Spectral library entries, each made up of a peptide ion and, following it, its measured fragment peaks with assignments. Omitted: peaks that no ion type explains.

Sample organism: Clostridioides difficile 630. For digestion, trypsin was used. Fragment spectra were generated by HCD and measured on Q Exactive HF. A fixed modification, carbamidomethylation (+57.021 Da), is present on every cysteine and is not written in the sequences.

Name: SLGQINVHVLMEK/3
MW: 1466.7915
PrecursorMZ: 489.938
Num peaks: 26
110.072 6 imm(H)
129.103 22 y1-H2O
130.086 10 y1-NH3
147.113 16 y1
173.129 100 a2
186.088 29 internal GQ
201.124 15 b2
228.135 5 internal IN
237.135 2 internal VH
240.134 2 b3-H2O
258.145 7 b3
276.156 6 y2
299.172 2 internal LGQ
351.176 3 internal NVH
407.199 5 y3
450.244 2 internal NVHV
485.265 2 y8(2+)
520.282 9 y4
541.808 6 y9(2+)
597.316 2 y10-NH3(2+)
619.351 6 y5
634.346 5 y11(2+)
756.408 18 y6
855.480 6 y7
969.509 11 y8
1082.601 5 y9
Posterior probability: 99%

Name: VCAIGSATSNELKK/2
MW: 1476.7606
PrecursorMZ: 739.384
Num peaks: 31
129.103 14 y1-H2O
130.086 2 y1-NH3
133.044 4 imm(C(cam))
145.060 4 internal GS
147.113 6 y1
202.083 2 internal SN
204.080 6 internal CA-CO
232.075 14 internal CA
232.111 11 a2
260.107 52 b2
275.207 6 y2
331.144 84 b3
345.160 11 internal CAI
388.291 5 y3
402.180 2 internal CAIG
517.778 2 y10(2+)
574.319 4 y11(2+)
609.840 2 y12(2+)
631.376 2 y5
689.857 8 y13(2+)
718.412 8 y6
819.457 15 y7
890.498 14 y8
977.526 19 y9
1016.541 10 y10-H2O
1017.514 7 y10-NH3
1034.547 100 y10
1129.629 2 y11-H2O
1147.631 32 y11
1200.652 4 y12-H2O
1218.670 45 y12
Posterior probability: 99%